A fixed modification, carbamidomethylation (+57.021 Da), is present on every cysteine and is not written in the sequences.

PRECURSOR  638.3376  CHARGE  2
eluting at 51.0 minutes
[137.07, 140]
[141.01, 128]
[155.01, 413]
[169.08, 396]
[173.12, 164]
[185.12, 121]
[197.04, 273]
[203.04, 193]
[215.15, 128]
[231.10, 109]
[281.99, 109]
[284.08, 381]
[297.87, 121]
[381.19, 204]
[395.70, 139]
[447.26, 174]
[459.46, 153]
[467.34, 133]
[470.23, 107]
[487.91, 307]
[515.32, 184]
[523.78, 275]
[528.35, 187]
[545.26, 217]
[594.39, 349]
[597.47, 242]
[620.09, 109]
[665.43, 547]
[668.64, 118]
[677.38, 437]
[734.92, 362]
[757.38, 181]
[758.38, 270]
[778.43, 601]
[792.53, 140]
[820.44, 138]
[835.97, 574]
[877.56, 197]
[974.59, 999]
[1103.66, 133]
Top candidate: ATEPVIAFYEK(+8)
Confidence: very high, 99%
Error: -2.5 ppm | Explained intensity: 45% | Bond coverage: 7 of 10 | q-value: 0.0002 | Source protein: Adenylate kinase isoenzyme 1 (AK1, P00568) | Position in protein: 156-166 | Neutral mass: 1274.661 Da | Residues whose order the peaks leave open: A1-T2, Y9-K11
Peak assignments:
- 974.59: y8
- 778.43: y6
- 665.43: y5
- 155.01: y1 or b2-18
- 284.08: y2 or b3-18
- 594.39: y4
- 487.91: y8^2+
- 381.19: b4-18
- 877.56: y7
- 447.26: y3
- 173.12: b2
- 137.07: y1-18
- 1103.66: y9

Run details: Species: Homo sapiens. Sample conditions: strain: HEK293 Flp-In T-REx; material: whole cell lysate; medium: SILAC DMEM high glucose with 10% dialyzed FBS; time: 72 h after siRNA transfection; silac mix: TRABD siRNA versus non-targeting siRNA. The peptides come from proteins digested with trypsin. The peptide ions were fragmented by HCD; the mass spectrometer was Orbitrap Ascend. Fragment masses are of low resolution, good to about 0.5 m/z.